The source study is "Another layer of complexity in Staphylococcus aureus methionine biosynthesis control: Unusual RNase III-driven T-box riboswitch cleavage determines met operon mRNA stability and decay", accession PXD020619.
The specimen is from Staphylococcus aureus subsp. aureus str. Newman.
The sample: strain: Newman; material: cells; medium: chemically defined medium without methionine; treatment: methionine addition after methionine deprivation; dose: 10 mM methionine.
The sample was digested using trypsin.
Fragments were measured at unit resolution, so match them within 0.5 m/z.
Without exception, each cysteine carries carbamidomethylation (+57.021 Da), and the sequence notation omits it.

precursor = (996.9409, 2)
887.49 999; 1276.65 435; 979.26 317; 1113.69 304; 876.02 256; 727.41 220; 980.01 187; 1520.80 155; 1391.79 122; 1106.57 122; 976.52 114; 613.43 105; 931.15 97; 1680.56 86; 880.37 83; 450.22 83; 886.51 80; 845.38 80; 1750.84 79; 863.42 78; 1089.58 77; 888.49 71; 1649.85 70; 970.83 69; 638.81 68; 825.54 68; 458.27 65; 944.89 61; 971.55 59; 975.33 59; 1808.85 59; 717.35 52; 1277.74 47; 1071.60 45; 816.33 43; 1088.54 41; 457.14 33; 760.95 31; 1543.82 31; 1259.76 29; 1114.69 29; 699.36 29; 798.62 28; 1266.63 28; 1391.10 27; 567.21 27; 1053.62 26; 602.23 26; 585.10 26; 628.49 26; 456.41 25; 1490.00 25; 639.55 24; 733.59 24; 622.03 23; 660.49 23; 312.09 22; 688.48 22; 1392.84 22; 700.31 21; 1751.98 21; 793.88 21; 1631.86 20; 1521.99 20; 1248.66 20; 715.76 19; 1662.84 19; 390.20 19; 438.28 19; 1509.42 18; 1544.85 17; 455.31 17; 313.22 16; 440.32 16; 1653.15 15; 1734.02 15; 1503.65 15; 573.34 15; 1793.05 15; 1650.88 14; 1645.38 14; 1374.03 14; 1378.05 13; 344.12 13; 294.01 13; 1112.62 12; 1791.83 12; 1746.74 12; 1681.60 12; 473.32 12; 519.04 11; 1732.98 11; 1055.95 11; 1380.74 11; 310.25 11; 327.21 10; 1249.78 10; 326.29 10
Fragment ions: 450.22 (y3) | 613.43 (y4) | 727.41 (y5) | 887.49 (y6) | 1113.69 (y8) | 1276.65 (y9) | 638.81 (y9^2) | 1391.79 (y10) | 1520.80 (y11) | 760.95 (y11^2) | 1649.85 (y12) | 825.54 (y12^2) | 1750.84 (y13) | 876.02 (y13^2) | 602.23 (b5) | 717.35 (b6) | 880.37 (b7) | 1106.57 (b9) | 1266.63 (b10) | 1543.82 (b12) | 1808.85 (b14) | 1631.86 (y12-H2O) | 931.15 (y14-H2O^2) | 327.21 (b3-NH3) | 699.36 (b6-H2O) | 863.42 (b7-NH3) | 976.52 (b8-NH3) | 1088.54 (b9-H2O) | 1089.58 (b9-NH3) | 888.49 (y6 isotope) | 1114.69 (y8 isotope) | 1277.74 (y9 isotope) | 1392.84 (y10 isotope) | 1521.99 (y11 isotope) | 1544.85 (b12 isotope) | 1650.88 (y12 isotope) | 1751.98 (y13 isotope)
Potential peptides:
  NQTEEDYLICNYHQR(+10.01), probability 0.99
Mods: a heavy SILAC label on R15; Chemical formula: C77[13C]6H123N21[15N]4O30S; Monoisotopic mass: 1991.8671 Da; Intensity explained: 67%; Bonds covered: 11 of 14; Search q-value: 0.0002; Precursor neutral mass: 1991.867 Da